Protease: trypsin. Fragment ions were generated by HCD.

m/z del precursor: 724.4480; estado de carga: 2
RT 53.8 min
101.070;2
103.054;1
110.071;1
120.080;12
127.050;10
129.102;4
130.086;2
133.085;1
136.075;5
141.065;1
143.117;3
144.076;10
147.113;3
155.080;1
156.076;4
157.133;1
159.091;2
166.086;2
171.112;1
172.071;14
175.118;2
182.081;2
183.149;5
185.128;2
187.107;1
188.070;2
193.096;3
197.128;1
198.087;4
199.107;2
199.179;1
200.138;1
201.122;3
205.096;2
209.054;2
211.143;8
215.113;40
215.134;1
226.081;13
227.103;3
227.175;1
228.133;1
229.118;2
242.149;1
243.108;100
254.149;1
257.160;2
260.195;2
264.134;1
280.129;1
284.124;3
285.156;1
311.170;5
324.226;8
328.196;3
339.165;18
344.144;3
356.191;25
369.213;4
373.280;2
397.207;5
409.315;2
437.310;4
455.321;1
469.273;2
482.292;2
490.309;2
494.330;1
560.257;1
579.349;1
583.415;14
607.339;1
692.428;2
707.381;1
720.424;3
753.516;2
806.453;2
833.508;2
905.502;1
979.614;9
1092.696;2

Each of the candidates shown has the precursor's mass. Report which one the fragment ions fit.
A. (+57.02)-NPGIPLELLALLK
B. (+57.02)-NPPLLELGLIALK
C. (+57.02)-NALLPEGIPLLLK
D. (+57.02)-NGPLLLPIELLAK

Candidate C.

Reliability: 85%
Explained peaks:
| m/z | ion |
|---|---|
| 147.113 | y1+ |
| 260.195 | y2+ |
| 373.280 | y3+ |
| 583.415 | y5+ |
| 753.516 | y7+ |
| 979.614 | y9+ |
| 490.309 | y9++ |
| 1092.696 | y10+ |
| 172.071 | b1+ |
| 243.108 | b2+ |
| 356.191 | b3+ |
| 469.273 | b4+ |
| 129.102 | y1-H2O+ |
| 130.086 | y1-NH3+ |
| 226.081 | b2-NH3+ |
| 339.165 | b3-NH3+ |
| 144.076 | a1+ |
| 215.113 | a2+ |
| 328.196 | a3+ |
| 143.117 | int(GI-CO) |
| 157.133 | int(AL-CO) |
| 171.112 | int(GI) |
| 183.149 | int(LP-CO) |
| 185.128 | int(AL) |
| 199.107 | int(PE-CO) |
| 199.179 | int(LL-CO) |
| 211.143 | int(LP) |
| 227.103 | int(PE) |
| 227.175 | int(LL) |
| 284.124 | int(PEG) |
| 324.226 | int(LLP) |
| 397.207 | int(LPEG) |
| 437.310 | int(IPLL) |
| 607.339 | int(PEGIPL) |